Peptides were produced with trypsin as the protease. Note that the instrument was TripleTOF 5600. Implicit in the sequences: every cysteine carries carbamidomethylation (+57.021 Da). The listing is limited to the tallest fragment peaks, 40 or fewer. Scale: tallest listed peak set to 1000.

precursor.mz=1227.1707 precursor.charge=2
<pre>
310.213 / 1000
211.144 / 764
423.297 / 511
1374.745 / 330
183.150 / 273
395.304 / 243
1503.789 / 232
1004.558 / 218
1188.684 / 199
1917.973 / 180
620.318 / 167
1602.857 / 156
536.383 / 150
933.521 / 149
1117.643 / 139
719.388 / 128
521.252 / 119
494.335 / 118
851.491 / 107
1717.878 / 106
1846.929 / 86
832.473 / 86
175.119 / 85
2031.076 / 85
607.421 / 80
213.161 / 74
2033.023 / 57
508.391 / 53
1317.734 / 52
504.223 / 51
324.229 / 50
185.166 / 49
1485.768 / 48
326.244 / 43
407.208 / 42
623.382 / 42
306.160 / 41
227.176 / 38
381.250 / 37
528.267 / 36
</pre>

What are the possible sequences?
PLVIIAEDVEGEALATLVVNTMR
Estimated confidence: confident
Other candidates: none in contention

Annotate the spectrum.
* 175.119 = y1
* 183.150 = a2
* 185.166 = int. LV-CO
* 211.144 = b2
* 213.161 = int. LV
* 227.176 = int. II
* 306.160 = y2
* 310.213 = b3
* 326.244 = int. LVI
* 395.304 = a4
* 407.208 = y3
* 423.297 = b4
* 504.223 = y4-NH3
* 508.391 = a5
* 521.252 = y4
* 536.383 = b5
* 607.421 = b6
* 620.318 = y5
* 719.388 = y6
* 832.473 = y7
* 851.491 = b8
* 933.521 = y8
* 1004.558 = y9
* 1117.643 = y10
* 1188.684 = y11
* 1317.734 = y12
* 1374.745 = y13
* 1485.768 = y14-H2O
* 1503.789 = y14
* 1602.857 = y15
* 1717.878 = y16
* 1846.929 = y17
* 1917.973 = y18